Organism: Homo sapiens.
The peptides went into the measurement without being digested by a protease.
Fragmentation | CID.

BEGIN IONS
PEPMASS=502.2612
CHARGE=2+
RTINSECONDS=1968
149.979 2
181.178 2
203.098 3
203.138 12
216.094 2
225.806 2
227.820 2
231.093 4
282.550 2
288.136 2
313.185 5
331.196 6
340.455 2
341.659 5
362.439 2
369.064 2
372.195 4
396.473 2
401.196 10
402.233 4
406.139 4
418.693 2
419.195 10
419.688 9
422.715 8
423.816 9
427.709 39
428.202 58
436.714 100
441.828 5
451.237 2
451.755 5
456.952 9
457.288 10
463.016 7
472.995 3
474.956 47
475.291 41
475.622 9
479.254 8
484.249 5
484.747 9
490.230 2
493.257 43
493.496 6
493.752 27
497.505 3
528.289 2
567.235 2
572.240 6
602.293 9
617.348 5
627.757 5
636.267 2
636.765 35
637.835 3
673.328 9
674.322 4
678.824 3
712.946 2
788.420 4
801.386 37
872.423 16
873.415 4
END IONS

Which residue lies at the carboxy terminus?
Residue: leucine or isoleucine (L/I).

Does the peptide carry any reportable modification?
Modifications to report: none.

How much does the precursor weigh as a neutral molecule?
With 1.00728 as the proton mass, (m/z − 1.00728) × 2 = 1002.508 Da.

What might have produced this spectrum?
NTRETAQAI (secure)

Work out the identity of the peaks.
436.71 -> b8++, 428.20 -> b8-NH3++, 493.26 -> prec-H2O++, 427.71 -> b8-H2O++, 801.39 -> b7, 493.75 -> prec-NH3++, 872.42 -> b8, 203.14 -> y2, 401.20 -> b7++, 673.33 -> b6, 602.29 -> b5, 331.20 -> y3, 313.19 -> y3-H2O, 402.23 -> y4, 788.42 -> y7, 372.20 -> b3, 216.09 -> b2

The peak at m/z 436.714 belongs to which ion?
That's b8++ at m/z 436.714, in other words the first 8 residues (NTRETAQA), charge 2+.

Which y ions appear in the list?
y2, y3, y4 and y7.

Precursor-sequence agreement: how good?
From the calculated m/z, 502.2620, an error of -1.6 ppm follows.

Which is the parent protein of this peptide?
Large ribosomal subunit protein uL22 (RPL17, P18621), residues 28 to 36.